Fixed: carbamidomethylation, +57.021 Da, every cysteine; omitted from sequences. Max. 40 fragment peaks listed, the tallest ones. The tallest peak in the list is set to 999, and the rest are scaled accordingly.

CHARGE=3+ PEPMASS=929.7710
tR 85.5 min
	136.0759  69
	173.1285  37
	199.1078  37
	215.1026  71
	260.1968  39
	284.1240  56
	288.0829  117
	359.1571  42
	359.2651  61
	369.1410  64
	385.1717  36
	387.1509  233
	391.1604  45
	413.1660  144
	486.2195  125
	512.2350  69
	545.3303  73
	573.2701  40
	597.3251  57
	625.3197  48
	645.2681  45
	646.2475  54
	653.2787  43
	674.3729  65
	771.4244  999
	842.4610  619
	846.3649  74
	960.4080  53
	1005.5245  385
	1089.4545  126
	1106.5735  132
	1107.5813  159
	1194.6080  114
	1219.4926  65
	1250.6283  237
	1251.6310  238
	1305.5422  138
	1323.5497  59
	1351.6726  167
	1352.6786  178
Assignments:
* 260.1968 = y2 +LK
* 359.2651 = y3 +V
* 545.3303 = y5 +GE
* 674.3729 = y6 +E
* 771.4244 = y7 +P
* 842.4610 = y8 +A
* 1005.5245 = y9 +Y
* 1106.5735 = y10 +T
* 1250.6283 = y12 +GS
* 1351.6726 = y13 +T
* 215.1026 = b2 +VD
* 387.1509 = b4 +GD
* 486.2195 = b5 +V
* 646.2475 = b6 +C
* 846.3649 = b8 +SL
* 960.4080 = b9 +N
* 1089.4545 = b10 +E
* 1323.5497 = b12 +FS
* 369.1410 = b4-H2O
* 1219.4926 = b11-NH3
* 1305.5422 = b12-H2O
* 359.1571 = a4
* 284.1240 = internal PEG
* 288.0829 = internal DGD
* 391.1604 = internal NEF
* 413.1660 = internal PEGE
* 512.2350 = internal PEGEV
* 625.3197 = internal PEGEVL
* 136.0759 = Y immonium
* 1107.5813 = y10 iso1
* 1251.6310 = y12 iso1
* 1352.6786 = y13 iso1
Peptide: VDGDVCSLNEFSITGSTYAPEGEVLK (secure, 99%)
Elemental formula: C120H187N29O45S
Calculated monoisotopic mass: 2786.2957 Da
Precursor error: -1.6 ppm
Bonds covered: 18 of 25
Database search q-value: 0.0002
From protein: Sarcoplasmic/endoplasmic reticulum calcium ATPase 1 (Atp2a1, Q8R429)
Location: 372-397
Protein's organism: Mus musculus
Measured neutral mass: 2786.291 Da

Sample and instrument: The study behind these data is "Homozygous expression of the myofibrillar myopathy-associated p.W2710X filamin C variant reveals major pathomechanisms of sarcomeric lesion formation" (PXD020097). The sample material stems from Mus musculus. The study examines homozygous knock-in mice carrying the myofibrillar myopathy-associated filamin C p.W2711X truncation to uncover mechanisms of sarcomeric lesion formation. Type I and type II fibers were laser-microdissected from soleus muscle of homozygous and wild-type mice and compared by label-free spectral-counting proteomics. Experimental condition: material: soleus muscle fiber sarcoplasm, laser-microdissected; extract: tryptic digest. Proteins were subjected to digestion with trypsin. The data come from Q Exactive.